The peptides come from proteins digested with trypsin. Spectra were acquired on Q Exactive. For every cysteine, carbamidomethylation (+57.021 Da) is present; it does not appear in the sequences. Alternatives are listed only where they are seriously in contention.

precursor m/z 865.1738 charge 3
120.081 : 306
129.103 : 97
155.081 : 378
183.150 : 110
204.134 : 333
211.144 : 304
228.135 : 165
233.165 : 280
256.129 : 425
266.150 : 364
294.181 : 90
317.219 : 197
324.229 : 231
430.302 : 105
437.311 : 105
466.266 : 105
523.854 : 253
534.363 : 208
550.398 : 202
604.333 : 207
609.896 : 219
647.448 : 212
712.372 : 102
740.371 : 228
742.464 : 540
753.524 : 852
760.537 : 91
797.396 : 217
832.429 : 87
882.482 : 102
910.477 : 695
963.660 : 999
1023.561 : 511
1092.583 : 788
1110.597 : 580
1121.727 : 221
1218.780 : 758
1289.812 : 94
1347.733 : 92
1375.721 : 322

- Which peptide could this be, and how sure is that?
  FINDLHGLISPPAPGTPLPLILLGK
Estimated probability: 0.99

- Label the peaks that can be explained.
  963.660 is y9+, 753.524 is y7+, 1092.583 is b10-H2O+, 1218.780 is y12+, 910.477 is b8+, 1110.597 is b10+, 742.464 is y15++, 1023.561 is b9+, 256.129 is internal-PGT, 155.081 is internal-PG, 266.150 is internal-PPA, 204.134 is y2+, 1375.721 is b13+, 120.081 is immonium F, 211.144 is internal-PL, 233.165 is a2+, 523.854 is y10-H2O++, 324.229 is internal-LPL, 740.371 is b6+, 1121.727 is y11+, 609.896 is y12++, 797.396 is b7+, 647.448 is internal-PLPLIL, 534.363 is internal-PLPLI, 604.333 is b11++, 550.398 is internal-PLILL, 317.219 is y3+, 228.135 is internal-IN, 183.150 is internal-PL-CO, 437.311 is internal-LPLI, 430.302 is y4+, 466.266 is internal-PGTPL, 882.482 is a8+, 129.103 is y1-H2O+, 1289.812 is y13+, 1347.733 is a13+

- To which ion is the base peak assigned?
  For m/z 963.660, the assignment is y9+: the last 9 residues (PLPLILLGK), charge 1+.